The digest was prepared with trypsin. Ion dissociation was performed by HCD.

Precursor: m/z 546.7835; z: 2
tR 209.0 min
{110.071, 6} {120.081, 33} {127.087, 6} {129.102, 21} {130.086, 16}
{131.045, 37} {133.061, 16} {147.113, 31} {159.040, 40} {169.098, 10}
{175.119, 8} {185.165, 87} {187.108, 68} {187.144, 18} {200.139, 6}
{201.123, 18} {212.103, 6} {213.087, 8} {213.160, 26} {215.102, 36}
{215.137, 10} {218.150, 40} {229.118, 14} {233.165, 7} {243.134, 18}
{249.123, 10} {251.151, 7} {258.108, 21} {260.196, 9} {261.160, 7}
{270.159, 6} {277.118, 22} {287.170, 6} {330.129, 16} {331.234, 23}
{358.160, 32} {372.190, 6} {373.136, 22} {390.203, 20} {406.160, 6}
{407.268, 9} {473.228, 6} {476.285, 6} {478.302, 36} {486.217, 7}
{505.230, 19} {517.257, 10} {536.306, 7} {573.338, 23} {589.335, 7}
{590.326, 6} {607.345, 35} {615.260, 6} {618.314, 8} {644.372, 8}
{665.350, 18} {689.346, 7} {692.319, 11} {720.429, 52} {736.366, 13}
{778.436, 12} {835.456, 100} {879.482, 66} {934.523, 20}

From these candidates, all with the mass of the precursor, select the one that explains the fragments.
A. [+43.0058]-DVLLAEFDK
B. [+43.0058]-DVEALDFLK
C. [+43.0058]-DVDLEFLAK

C, namely [+43.0058]-DVDLEFLAK. Matched b and y ions per candidate: 5 for A, 7 for B and 13 for C.

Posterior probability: 0.99
Identified fragments: 147.11 = y(1); 218.15 = y(2); 331.23 = y(3); 478.30 = y(4); 607.35 = y(5); 720.43 = y(6); 835.46 = y(7); 934.52 = y(8); 159.04 = b(1); 258.11 = b(2); 373.14 = b(3); 486.22 = b(4); 615.26 = b(5); 129.10 = y(1)-H2O; 130.09 = y(1)-NH3; 200.14 = y(2)-H2O; 201.12 = y(2)-NH3; 589.34 = y(5)-H2O; 131.05 = a(1); 187.11 = internal VD-CO; 215.10 = internal VD; 215.14 = internal LE-CO; 229.12 = internal DL; 233.17 = internal FL-CO; 243.13 = internal LE; 249.12 = internal EF-CO; 261.16 = internal FL; 277.12 = internal EF; 358.16 = internal DLE; 372.19 = internal LEF-H2O; 390.20 = internal LEF; 505.23 = internal DLEF; 120.08 = immonium F